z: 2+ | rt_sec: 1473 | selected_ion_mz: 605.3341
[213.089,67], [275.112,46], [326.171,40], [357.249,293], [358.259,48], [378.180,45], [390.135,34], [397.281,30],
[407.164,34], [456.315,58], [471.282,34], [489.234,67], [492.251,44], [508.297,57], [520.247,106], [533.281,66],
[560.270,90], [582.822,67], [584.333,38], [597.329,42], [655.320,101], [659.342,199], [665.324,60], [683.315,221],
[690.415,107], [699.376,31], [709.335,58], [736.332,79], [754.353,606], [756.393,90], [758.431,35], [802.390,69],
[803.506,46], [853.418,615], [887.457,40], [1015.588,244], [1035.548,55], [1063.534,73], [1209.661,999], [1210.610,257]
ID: [Carbamidomethyl]-HPDIYAVPIK, 0.55; alternatively H[Carbamidomethyl]PDIYAVPIK, 0.35
The doubt is over which residue is modified.
Taxon: Mus musculus
Peak identities (first sequence):
326.171,internal-PDI
357.249,y3
407.164,b3
456.315,y4
489.234,internal-PDIY
508.297,y9++
520.247,b4
560.270,internal-PDIYA
655.320,a5
659.342,internal-PDIYAV
683.315,b5
690.415,y6
736.332,b6-H2O
754.353,b6
803.506,y7
853.418,b7
1015.588,y9
1209.661,parent

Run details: Sample species: Mus musculus. Experimental condition: material: bone marrow myeloma cells; treatment: immunoprecipitation with anti-YBX1 antibody; extract: YBX1 immunoprecipitate, in-gel trypsin digest. Proteolysis: trypsin. The mass spectrometer used was Q Exactive HF, with CID as the fragmentation method.